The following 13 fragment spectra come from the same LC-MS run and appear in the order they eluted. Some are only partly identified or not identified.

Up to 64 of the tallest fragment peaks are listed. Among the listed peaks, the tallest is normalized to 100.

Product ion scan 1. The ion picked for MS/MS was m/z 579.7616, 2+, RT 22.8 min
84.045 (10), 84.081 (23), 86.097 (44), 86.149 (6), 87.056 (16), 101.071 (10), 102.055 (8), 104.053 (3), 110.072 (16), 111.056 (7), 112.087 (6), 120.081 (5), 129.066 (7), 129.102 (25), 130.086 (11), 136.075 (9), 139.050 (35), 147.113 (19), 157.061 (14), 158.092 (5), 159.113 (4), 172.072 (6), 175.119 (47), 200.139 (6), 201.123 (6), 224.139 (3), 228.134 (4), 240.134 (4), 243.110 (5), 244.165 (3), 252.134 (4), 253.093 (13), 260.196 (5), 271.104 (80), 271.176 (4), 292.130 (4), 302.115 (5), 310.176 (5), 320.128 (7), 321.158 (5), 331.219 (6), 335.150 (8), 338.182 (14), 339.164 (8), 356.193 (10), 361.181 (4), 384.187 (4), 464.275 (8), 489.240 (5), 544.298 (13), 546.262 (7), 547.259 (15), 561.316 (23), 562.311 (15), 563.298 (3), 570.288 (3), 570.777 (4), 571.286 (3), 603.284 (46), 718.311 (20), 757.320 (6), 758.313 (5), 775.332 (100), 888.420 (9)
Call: [Acetyl]-GGNIGDGGGAADR
P(correct): 0.85
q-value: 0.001; Taxon: Homo sapiens
Identified fragments: 775.33 -> y_9 | 271.10 -> b_3 | 175.12 -> y_1 | 603.28 -> y_7 | 86.10 -> imm. L/I | 139.05 -> b_2-H2O | 718.31 -> y_8 | 87.06 -> imm. N | 157.06 -> b_2 | 253.09 -> b_3-H2O | 356.19 -> a_4 | 888.42 -> y_10 | 129.07 -> a_2 | 546.26 -> y_6 | 200.14 -> NI-CO internal | 112.09 -> imm. R-NH3 | 172.07 -> GN internal | 757.32 -> y_9-H2O | 243.11 -> a_3 | 158.09 -> y_1-NH3 | 489.24 -> y_5 | 384.19 -> b_4 | 361.18 -> y_3 | 228.13 -> NI internal

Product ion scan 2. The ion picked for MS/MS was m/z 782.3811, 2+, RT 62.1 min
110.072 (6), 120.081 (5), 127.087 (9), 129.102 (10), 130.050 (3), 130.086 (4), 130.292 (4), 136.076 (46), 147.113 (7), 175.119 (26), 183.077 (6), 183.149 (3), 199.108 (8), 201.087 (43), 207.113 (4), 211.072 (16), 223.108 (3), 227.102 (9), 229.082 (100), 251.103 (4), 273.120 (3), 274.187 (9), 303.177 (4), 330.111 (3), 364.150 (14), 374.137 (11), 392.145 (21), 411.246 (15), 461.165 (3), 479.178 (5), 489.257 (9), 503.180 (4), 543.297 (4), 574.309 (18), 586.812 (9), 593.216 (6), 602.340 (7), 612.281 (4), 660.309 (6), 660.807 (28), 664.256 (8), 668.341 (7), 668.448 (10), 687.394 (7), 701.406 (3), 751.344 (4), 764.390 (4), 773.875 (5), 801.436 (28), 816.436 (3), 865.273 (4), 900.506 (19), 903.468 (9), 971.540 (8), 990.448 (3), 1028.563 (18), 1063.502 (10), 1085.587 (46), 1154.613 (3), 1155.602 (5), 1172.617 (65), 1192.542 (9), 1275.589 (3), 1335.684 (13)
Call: [Acetyl]-DAYSGGAVNLYHVR
P(correct): 0.80
Identified fragments: 229.08 -> b_2 | 1172.62 -> y_11 | 136.08 -> imm. Y | 1085.59 -> y_10 | 201.09 -> a_2 | 801.44 -> y_6 | 175.12 -> y_1 | 392.15 -> b_3 | 900.51 -> y_7 | 574.31 -> y_4 | 1028.56 -> y_9 | 211.07 -> b_2-H2O | 411.25 -> y_3 | 364.15 -> a_3 | 1335.68 -> y_12 | 374.14 -> b_3-H2O | 274.19 -> y_2 | 586.81 -> y_11^2 | 971.54 -> y_8 | 664.26 -> b_7 | 668.34 -> y_12^2 | 687.39 -> y_5 | 593.22 -> b_6 | 110.07 -> imm. H | 773.88 -> precursor-NH3^2 | 479.18 -> b_4 | 543.30 -> y_10^2 | 251.10 -> YS internal | 223.11 -> YS-CO internal | 273.12 -> SGGA internal | 461.17 -> b_4-H2O | 990.45 -> b_10 | 130.05 -> a_1 | 1154.61 -> y_11-H2O

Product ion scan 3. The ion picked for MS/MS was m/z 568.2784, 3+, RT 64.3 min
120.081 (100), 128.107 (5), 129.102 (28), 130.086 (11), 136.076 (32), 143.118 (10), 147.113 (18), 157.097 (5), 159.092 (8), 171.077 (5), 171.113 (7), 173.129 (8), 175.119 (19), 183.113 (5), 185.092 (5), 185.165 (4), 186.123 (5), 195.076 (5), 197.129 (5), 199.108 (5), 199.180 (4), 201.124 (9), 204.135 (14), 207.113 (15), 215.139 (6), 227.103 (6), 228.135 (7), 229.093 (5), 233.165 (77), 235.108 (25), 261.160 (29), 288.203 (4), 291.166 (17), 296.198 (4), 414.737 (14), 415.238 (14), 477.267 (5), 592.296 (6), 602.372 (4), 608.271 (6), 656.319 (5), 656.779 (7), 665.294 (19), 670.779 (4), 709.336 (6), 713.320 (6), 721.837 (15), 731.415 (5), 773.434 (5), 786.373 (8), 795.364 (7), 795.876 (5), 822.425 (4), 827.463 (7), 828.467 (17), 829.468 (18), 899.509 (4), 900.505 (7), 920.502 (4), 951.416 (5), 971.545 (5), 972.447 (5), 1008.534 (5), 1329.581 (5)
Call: IFINNEWH[Carbamidomethyl]DSVSGK
P(correct): 0.75
Identified fragments: 120.08 -> imm. F | 233.17 -> a_2 | 261.16 -> b_2 | 129.10 -> y_1-H2O | 665.29 -> y_11^2 | 147.11 -> y_1 | 291.17 -> y_3 | 721.84 -> y_12^2 | 204.14 -> y_2 | 130.09 -> y_1-NH3 | 159.09 -> imm. W | 786.37 -> y_7 | 228.14 -> IN internal | 656.78 -> y_11-NH3^2 | 795.36 -> y_13^2 | 608.27 -> y_10^2 | 713.32 -> y_12-NH3^2 | 592.30 -> y_6 | 972.45 -> y_8 | 1329.58 -> y_11 | 229.09 -> NN internal | 477.27 -> y_5 | 186.12 -> y_2-H2O

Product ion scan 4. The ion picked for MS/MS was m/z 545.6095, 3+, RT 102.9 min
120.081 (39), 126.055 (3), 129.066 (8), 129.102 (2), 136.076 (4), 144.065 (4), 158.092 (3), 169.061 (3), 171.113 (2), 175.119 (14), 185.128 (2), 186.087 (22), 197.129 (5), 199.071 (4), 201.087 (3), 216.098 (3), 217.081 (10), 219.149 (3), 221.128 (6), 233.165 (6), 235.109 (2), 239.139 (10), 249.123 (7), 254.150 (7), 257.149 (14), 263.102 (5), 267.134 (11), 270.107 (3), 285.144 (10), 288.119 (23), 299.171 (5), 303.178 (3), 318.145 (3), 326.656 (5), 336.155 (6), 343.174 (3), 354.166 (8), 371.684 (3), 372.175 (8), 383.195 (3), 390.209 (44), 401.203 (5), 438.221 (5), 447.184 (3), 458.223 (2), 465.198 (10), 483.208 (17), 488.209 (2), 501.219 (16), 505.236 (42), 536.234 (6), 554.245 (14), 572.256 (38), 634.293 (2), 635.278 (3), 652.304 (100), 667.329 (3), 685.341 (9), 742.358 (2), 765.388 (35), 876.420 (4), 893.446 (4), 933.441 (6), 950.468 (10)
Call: [Acetyl]-ELSEALGQIFDSQR
P(correct): 0.85
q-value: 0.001; Taxon: Homo sapiens
Identified fragments: 652.30 -> y_5 | 390.21 -> y_3 | 505.24 -> y_4 | 120.08 -> imm. F | 572.26 -> b_5 | 765.39 -> y_6 | 288.12 -> SEA internal | 186.09 -> GQ internal | 483.21 -> b_4-H2O | 501.22 -> b_4 | 257.15 -> a_2 | 175.12 -> y_1 | 554.25 -> b_5-H2O | 267.13 -> b_2-H2O | 285.14 -> b_2 | 217.08 -> SE internal | 950.47 -> y_8 | 685.34 -> b_6 | 372.18 -> b_3 | 354.17 -> b_3-H2O | 933.44 -> y_8-NH3 | 326.66 -> y_5^2 | 299.17 -> LGQ internal | 438.22 -> y_7-H2O^2 | 263.10 -> FD internal | 401.20 -> LSEA internal | 144.07 -> a_1 | 876.42 -> y_7-NH3 | 199.07 -> SE-H2O internal | 893.45 -> y_7 | 635.28 -> y_5-NH3 | 201.09 -> EA internal | 318.15 -> y_5-NH3^2 | 216.10 -> SQ internal | 158.09 -> y_1-NH3 | 383.20 -> y_6^2 | 303.18 -> y_2 | 667.33 -> b_6-H2O | 270.11 -> SEA-H2O internal | 171.11 -> LG internal | 634.29 -> y_5-H2O | 742.36 -> b_7 | 488.21 -> y_4-NH3 | 185.13 -> AL internal | 235.11 -> FD-CO internal

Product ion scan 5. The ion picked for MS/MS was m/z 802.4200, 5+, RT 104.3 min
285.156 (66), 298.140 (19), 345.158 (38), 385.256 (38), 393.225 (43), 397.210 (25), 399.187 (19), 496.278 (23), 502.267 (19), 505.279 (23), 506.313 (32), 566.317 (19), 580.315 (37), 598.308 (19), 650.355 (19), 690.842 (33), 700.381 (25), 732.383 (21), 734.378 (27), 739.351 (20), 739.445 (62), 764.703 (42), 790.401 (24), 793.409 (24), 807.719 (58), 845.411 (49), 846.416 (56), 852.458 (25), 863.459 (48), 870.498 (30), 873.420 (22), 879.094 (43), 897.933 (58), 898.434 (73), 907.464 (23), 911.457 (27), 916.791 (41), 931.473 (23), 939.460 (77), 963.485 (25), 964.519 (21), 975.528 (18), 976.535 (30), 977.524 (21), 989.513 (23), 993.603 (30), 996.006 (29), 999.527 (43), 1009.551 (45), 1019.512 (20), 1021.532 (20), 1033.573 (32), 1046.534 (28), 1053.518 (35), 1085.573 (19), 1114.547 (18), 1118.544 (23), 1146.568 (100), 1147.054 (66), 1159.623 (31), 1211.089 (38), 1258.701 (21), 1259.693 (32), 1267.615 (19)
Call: GVQIQAHPSQLVLTLEGEDLGELDKAM[Oxidation]QHISYLNSR at M+2
P(correct): 0.90
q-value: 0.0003; Taxon: Homo sapiens
Identified fragments: 939.46 -> y_16^2 | 285.16 -> b_3 | 807.72 -> y_21^3 | 845.41 -> y_22^3 | 999.53 -> b_19-H2O^2 | 879.09 -> y_23^3 | 764.70 -> y_20^3 | 916.79 -> y_24^3 | 580.32 -> b_11^2 | 1053.52 -> y_18^2 | 1159.62 -> b_11 | 996.01 -> y_17^2 | 1046.53 -> b_10 | 852.46 -> y_7 | 700.38 -> y_12-CH4SO^2 | 907.46 -> y_16-CH4SO^2 | 989.51 -> y_8 | 732.38 -> y_12^2 | 1258.70 -> b_12 | 1267.62 -> y_22^2

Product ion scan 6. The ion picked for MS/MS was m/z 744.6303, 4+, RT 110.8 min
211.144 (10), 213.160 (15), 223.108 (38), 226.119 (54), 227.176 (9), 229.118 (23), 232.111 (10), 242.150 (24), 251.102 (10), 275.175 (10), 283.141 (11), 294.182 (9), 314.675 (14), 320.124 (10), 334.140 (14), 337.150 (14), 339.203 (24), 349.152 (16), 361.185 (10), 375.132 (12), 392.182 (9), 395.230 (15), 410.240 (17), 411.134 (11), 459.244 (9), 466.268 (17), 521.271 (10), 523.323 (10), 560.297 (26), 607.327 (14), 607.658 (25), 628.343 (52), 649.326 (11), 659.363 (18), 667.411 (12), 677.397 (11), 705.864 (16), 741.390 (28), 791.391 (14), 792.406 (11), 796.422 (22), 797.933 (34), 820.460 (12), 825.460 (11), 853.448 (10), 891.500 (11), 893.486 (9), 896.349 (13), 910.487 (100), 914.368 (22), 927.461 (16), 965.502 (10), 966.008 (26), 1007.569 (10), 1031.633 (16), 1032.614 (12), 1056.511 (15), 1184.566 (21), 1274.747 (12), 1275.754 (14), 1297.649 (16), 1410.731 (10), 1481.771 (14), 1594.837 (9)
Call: SYC[Carbamidomethyl]VDFAAIQPQIALLQEMHVTHFR at M+1
P(correct): 0.98
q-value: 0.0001; Taxon: Homo sapiens
Identified fragments: 910.49 -> y_15^2 | 226.12 -> QP internal | 223.11 -> a_2 | 797.93 -> y_13^2 | 741.39 -> y_12^2 | 560.30 -> y_4 | 966.01 -> y_16-NH3^2 | 607.66 -> y_15^3 isotope | 339.20 -> IQP internal | 242.15 -> IQ internal | 914.37 -> b_8 | 796.42 -> y_6 | 1184.57 -> y_9 | 659.36 -> y_5 | 410.24 -> AIQP internal | 705.86 -> y_11^2 | 1297.65 -> y_10 | 927.46 -> y_7 | 1056.51 -> y_8 | 607.33 -> y_15^3 | 1481.77 -> y_12 | 334.14 -> DFA internal | 375.13 -> C[Carbamidomethyl]VD internal | 649.33 -> y_10^2 | 411.13 -> b_3 | 523.32 -> PQIAL internal | 965.50 -> y_16-H2O^2 | 251.10 -> b_2 | 853.45 -> y_14-NH3^2 | 1410.73 -> y_11 | 227.18 -> LL internal | 1594.84 -> y_13 | 459.24 -> y_3

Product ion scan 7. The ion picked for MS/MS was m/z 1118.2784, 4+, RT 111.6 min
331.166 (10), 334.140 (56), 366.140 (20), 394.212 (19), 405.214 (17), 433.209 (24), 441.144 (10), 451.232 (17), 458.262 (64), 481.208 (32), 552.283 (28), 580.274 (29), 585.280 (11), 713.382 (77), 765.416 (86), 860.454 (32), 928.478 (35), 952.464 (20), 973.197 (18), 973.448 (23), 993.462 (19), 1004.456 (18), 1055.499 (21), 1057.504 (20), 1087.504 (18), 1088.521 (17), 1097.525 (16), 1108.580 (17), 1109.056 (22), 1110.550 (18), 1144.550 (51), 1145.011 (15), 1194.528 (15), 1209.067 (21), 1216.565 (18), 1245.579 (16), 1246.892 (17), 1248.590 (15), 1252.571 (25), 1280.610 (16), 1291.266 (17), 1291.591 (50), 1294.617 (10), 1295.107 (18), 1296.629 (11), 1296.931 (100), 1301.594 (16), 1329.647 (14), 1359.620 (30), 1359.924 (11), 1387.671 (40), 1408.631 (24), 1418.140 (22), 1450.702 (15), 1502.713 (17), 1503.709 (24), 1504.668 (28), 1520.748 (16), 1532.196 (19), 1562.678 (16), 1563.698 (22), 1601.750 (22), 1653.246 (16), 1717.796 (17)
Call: VFFGEPGPWFNQLDMDGDKTSVFHDVDGSVSEYPGSYLTK at M+2
P(correct): 0.60
Competing matches: VFFGEPGPWFN[Deamidated]QLDMDGDKTSVFHDVDGSVSEYPGSYLTK at M+1 - 0.25; VFFGEPGPWFNQ[Deamidated]LDMDGDKTSVFHDVDGSVSEYPGSYLTK at M+1 - 0.05
Taxon: Homo sapiens
Identified fragments under the best match: 1296.93 -> y_35^3 | 765.42 -> y_7 | 334.14 -> FGE internal | 1144.55 -> y_10 | 1387.67 -> y_13 | 928.48 -> y_8 | 481.21 -> FFGE internal | 580.27 -> b_5 | 552.28 -> a_5 | 1408.63 -> y_26-H2O^2 | 1503.71 -> y_14 isotope | 1601.75 -> y_15 | 1057.50 -> y_9 | 394.21 -> b_3 | 1532.20 -> b_27-H2O^2 | 1295.11 -> y_24^2 isotope | 1717.80 -> y_31-NH3^2 | 451.23 -> b_4 | 1502.71 -> y_14 | 1245.58 -> y_33^3 | 585.28 -> PGPWF internal | 1294.62 -> y_24^2

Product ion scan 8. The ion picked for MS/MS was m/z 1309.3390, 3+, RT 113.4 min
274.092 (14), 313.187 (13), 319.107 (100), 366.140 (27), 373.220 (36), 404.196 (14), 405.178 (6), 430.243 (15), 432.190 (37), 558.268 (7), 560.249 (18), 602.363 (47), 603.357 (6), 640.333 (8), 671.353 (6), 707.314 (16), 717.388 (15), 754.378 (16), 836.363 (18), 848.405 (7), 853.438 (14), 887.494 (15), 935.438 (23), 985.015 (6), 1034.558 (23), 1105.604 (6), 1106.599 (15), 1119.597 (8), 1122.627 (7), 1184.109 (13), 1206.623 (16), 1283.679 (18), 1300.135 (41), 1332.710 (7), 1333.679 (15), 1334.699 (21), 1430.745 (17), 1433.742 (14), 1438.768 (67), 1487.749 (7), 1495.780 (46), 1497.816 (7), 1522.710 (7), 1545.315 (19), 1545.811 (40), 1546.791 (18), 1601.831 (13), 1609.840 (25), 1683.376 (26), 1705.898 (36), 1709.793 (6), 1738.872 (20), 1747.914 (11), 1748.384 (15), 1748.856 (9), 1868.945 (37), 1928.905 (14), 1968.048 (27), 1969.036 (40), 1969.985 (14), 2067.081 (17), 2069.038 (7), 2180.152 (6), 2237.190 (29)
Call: SC[Carbamidomethyl]ALQFEVNPDVTQVGLVVYGSQVQTAFGLDTKPTR at M+1
P(correct): 0.99
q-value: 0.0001; Taxon: Homo sapiens
Identified fragments: 319.11 -> b_3 | 1438.77 -> y_27^2 | 602.36 -> y_5 | 1495.78 -> y_28^2 | 1969.04 -> y_18 isotope | 1545.81 -> y_29^2 isotope | 432.19 -> b_4 | 1868.95 -> y_17 | 1705.90 -> y_16 | 373.22 -> y_3 | 2237.19 -> y_21 | 1968.05 -> y_18 | 1683.38 -> y_31^2 | 1609.84 -> y_30^2 | 1034.56 -> y_9 | 935.44 -> b_8 | 1334.70 -> y_12 | 1738.87 -> y_32-NH3^2 | 1545.32 -> y_29^2 | 560.25 -> b_5 | 836.36 -> b_7 | 2067.08 -> y_19 | 707.31 -> b_6 | 717.39 -> y_6 | 887.49 -> y_8 | 1106.60 -> y_10 isotope | 853.44 -> y_16^2 | 404.20 -> a_4 | 313.19 -> ALQ internal | 640.33 -> PDVTQV internal | 1332.71 -> y_25^2 | 405.18 -> QFE internal | 1105.60 -> y_10 | 2180.15 -> y_20

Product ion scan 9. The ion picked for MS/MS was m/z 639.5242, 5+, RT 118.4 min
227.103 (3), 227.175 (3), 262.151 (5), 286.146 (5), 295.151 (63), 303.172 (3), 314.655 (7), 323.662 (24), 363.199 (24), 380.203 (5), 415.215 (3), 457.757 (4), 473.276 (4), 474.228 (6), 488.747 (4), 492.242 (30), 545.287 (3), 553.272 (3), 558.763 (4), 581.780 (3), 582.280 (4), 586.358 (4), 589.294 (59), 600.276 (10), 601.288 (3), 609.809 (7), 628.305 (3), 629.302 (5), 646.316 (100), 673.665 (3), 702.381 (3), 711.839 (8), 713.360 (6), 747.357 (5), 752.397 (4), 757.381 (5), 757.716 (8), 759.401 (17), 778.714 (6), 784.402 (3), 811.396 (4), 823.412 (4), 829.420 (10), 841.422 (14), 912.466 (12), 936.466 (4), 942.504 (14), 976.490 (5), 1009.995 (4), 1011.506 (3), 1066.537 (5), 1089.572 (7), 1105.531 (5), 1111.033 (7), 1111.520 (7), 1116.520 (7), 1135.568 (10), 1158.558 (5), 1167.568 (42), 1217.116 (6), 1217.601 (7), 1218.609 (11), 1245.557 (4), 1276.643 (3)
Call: IPDRPYSLFEGM[Oxidation]AGAIHFLSDVLGPETSR at M+2
P(correct): 0.99
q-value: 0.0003; Taxon: Homo sapiens
Identified fragments: 646.32 -> y_6 | 295.15 -> y_5^2 | 589.29 -> y_5 | 1167.57 -> b_21^2 | 492.24 -> y_4 | 363.20 -> y_3 | 323.66 -> y_6^2 | 759.40 -> y_7 | 942.50 -> b_8 | 841.42 -> y_16-NH3^2 | 1218.61 -> b_10 | 829.42 -> b_7 | 711.84 -> b_12^2 | 609.81 -> b_10^2 | 314.66 -> y_6-H2O^2 | 1089.57 -> b_9 | 778.71 -> b_21^3 | 474.23 -> y_4-H2O | 629.30 -> PDRPY internal | 747.36 -> b_13^2 | 286.15 -> y_5-H2O^2 | 380.20 -> y_7^2 | 1066.54 -> b_19^2 | 262.15 -> y_2 | 1158.56 -> b_21-H2O^2 | 811.40 -> b_15^2 | 936.47 -> b_17^2 | 1010.00 -> b_18^2 | 227.10 -> PE internal | 545.29 -> b_9^2 | 673.67 -> b_18^3 | 628.31 -> y_6-H2O | 415.22 -> b_7^2

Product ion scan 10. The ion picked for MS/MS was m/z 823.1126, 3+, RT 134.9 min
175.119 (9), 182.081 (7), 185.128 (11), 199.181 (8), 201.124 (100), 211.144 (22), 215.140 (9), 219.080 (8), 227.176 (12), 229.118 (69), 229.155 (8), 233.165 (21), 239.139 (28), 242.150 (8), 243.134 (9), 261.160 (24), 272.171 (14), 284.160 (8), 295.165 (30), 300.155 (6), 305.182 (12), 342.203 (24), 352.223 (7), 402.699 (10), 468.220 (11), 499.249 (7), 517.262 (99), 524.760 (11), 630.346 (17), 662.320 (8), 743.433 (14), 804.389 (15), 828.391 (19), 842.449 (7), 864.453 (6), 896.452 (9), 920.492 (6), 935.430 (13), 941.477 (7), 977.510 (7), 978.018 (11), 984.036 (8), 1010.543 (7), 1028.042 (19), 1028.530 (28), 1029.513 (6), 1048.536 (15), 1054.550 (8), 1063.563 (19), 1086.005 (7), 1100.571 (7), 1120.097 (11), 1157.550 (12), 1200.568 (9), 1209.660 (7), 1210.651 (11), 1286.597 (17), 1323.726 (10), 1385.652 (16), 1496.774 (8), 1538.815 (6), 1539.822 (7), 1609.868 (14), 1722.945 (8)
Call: DILATNGVIH[Carbamidomethyl]YIDELLIPDSAK
P(correct): 0.70
Identified fragments: 201.12 -> a_2 | 517.26 -> y_5 | 229.12 -> b_2 | 342.20 -> b_3 | 211.14 -> IP internal | 1063.56 -> y_19^2 | 1028.04 -> y_18^2 | 630.35 -> y_6 | 743.43 -> y_7 | 227.18 -> IL internal | 305.18 -> y_3 | 1120.10 -> y_20^2 | 978.02 -> y_17^2 isotope | 185.13 -> LA internal | 243.13 -> EL internal | 215.14 -> EL-CO internal | 1054.55 -> y_19-H2O^2 | 199.18 -> IL-CO internal | 1100.57 -> y_10 | 977.51 -> y_17^2 | 499.25 -> y_5-H2O | 842.45 -> y_14^2 | 920.49 -> y_16^2

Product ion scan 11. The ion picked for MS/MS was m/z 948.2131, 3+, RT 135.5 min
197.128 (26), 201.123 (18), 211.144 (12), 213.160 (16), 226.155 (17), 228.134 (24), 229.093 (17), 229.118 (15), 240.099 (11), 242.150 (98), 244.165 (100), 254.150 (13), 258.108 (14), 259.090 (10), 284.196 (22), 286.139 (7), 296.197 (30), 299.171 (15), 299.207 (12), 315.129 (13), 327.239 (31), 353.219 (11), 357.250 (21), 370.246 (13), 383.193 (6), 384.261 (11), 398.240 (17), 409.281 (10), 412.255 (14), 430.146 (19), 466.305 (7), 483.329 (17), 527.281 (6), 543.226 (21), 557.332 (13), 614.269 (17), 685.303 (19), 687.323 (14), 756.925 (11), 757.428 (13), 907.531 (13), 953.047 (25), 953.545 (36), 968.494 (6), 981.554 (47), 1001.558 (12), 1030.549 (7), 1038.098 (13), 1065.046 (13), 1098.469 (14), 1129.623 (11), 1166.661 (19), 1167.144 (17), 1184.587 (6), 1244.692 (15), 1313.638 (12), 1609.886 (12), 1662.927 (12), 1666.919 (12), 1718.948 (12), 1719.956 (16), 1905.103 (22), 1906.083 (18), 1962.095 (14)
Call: ALGLGVEQLPVVFE[Carbamidomethyl]DVVLHQATILPK
P(correct): 0.15
Competing matches: ALGLGVEQLPVVFED[Carbamidomethyl]VVLHQATILPK - 0.15; ALGLGVEQLPVVFEDVVLH[Carbamidomethyl]QATILPK - 0.05
Identified fragments under the best match: 244.17 -> y_2 | 242.15 -> b_3 | 981.55 -> y_17^2 | 296.20 -> PVV internal | 228.13 -> GLG internal | 284.20 -> LGL internal | 357.25 -> y_3 | 226.16 -> y_2-H2O | 1244.69 -> y_22^2 | 1962.10 -> y_17 | 412.26 -> b_5 | 907.53 -> y_8 | 1038.10 -> y_18^2 | 1666.92 -> y_14 | 384.26 -> a_5 | 409.28 -> LPVV internal | 286.14 -> GVE internal

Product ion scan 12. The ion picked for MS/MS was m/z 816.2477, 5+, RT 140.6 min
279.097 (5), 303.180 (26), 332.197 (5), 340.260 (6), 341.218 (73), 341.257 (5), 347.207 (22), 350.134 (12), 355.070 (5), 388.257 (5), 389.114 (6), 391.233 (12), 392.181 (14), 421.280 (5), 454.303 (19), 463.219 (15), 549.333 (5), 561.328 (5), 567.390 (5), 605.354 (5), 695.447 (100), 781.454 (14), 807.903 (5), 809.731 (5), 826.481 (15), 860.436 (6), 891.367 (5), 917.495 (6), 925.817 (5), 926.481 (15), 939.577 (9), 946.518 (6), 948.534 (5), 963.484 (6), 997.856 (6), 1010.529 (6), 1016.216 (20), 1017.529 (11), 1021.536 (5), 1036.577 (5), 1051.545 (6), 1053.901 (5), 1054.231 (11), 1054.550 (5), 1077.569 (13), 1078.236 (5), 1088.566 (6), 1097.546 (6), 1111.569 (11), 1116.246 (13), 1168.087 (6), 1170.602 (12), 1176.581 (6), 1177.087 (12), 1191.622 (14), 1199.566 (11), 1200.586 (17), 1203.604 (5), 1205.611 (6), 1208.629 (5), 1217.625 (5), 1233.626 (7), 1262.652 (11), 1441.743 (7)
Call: NLLILYDAIGTLADSVGHHLNKPEYIQM[Oxidation]LMPPLIQK at M+2
P(correct): 0.80
Competing matches: NLLILYDAIGTLADSVGHHLN[Deamidated]KPEYIQM[Oxidation]LMPPLIQK at M+1 - 0.05
Taxon: Homo sapiens
Identified fragments under the best match: 695.45 -> y_6 | 341.22 -> b_3 | 1016.22 -> y_27^3 | 454.30 -> b_4 | 826.48 -> y_7 | 463.22 -> LYDA internal | 392.18 -> LYD internal | 1077.57 -> y_29^3 | 350.13 -> YDA internal | 1054.23 -> y_28^3 isotope | 939.58 -> y_8 | 340.26 -> LLI internal | 421.28 -> PPLI internal | 1036.58 -> y_17^2 | 388.26 -> y_3 | 925.82 -> y_24^3 | 567.39 -> b_5 | 1053.90 -> y_28^3

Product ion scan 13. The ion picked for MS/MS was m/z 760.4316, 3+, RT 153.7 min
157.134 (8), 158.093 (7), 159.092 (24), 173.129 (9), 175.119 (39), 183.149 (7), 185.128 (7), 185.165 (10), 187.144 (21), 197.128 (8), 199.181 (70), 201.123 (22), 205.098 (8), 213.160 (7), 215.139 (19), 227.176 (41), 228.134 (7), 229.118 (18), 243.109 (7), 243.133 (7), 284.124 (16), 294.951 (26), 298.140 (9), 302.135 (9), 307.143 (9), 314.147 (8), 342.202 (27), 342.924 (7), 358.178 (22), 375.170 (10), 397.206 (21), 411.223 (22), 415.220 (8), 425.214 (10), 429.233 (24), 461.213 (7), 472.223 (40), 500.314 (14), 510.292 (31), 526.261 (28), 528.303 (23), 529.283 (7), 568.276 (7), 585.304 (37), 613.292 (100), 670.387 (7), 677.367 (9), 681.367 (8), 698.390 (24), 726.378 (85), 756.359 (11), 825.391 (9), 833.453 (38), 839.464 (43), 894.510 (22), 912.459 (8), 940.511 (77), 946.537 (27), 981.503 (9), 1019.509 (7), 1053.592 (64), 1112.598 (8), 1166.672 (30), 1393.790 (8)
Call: LIDSVPLM[Oxidation]NLLLTLLSTSYR at M+1
P(correct): 0.98
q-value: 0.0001; Taxon: Homo sapiens
Identified fragments: 613.29 -> y_5 | 726.38 -> y_6 | 940.51 -> y_8 | 199.18 -> a_2 | 1053.59 -> y_9 | 839.46 -> y_7 | 227.18 -> b_2 | 472.22 -> PLM[Oxidation]N internal | 175.12 -> y_1 | 585.30 -> PLM[Oxidation]NL internal | 510.29 -> b_5-H2O | 1166.67 -> y_10 | 526.26 -> y_4 | 342.20 -> b_3 | 429.23 -> b_4 | 698.39 -> PLM[Oxidation]NLL internal | 528.30 -> b_5 | 358.18 -> PLM[Oxidation] internal | 411.22 -> b_4-H2O | 201.12 -> LS internal | 187.14 -> LT-CO internal | 215.14 -> LT internal | 229.12 -> ID internal | 284.12 -> DSV-H2O internal | 375.17 -> LM[Oxidation]N internal | 425.21 -> y_3 | 981.50 -> b_9-H2O | 302.14 -> DSV internal | 173.13 -> LS-CO internal | 197.13 -> VP internal | 415.22 -> IDSV internal | 1393.79 -> y_12 | 1112.60 -> b_10 | 228.13 -> NL internal | 158.09 -> y_1-NH3

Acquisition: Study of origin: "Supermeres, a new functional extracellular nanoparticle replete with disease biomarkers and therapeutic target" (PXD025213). The sample was obtained from Homo sapiens. Proteolytic enzyme: trypsin. Spectra were acquired by HCD fragmentation; the instrument was Q Exactive Plus.